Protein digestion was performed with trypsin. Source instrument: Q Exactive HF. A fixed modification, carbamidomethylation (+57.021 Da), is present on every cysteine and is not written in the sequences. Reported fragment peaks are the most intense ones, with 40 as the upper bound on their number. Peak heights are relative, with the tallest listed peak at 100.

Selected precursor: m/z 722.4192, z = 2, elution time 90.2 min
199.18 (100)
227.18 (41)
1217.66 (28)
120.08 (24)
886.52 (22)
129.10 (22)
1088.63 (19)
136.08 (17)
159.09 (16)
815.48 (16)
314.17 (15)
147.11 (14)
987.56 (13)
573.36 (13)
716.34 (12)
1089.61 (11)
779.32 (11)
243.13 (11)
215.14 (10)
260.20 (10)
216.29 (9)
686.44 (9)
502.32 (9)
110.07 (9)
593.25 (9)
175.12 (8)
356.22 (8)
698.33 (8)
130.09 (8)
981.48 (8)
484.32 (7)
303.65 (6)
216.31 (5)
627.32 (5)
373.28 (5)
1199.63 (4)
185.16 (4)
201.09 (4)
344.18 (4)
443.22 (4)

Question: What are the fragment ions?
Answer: 147.11: y1 | 260.20: y2 | 373.28: y3 | 502.32: y4 | 573.36: y5 | 686.44: y6 | 815.48: y7 | 886.52: y8 | 987.56: y9 | 1088.63: y10 | 1217.66: y11 | 227.18: b2 | 356.22: b3 | 129.10: y1-H2O | 130.09: y1-NH3 | 484.32: y4-H2O | 199.18: a2 | 201.09: internal-AE | 215.14: internal-IE-CO | 243.13: internal-IE | 314.17: internal-AEL | 344.18: internal-IET

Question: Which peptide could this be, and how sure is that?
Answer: LIETTAELAEIIK
Confidence in the match: confident

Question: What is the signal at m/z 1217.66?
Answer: m/z 1217.66 = y11; the last 11 residues (ETTAELAEIIK), charge 1+.

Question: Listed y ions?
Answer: y1, y2, y3, y4, y5, y6, y7, y8, y9, y10 and y11.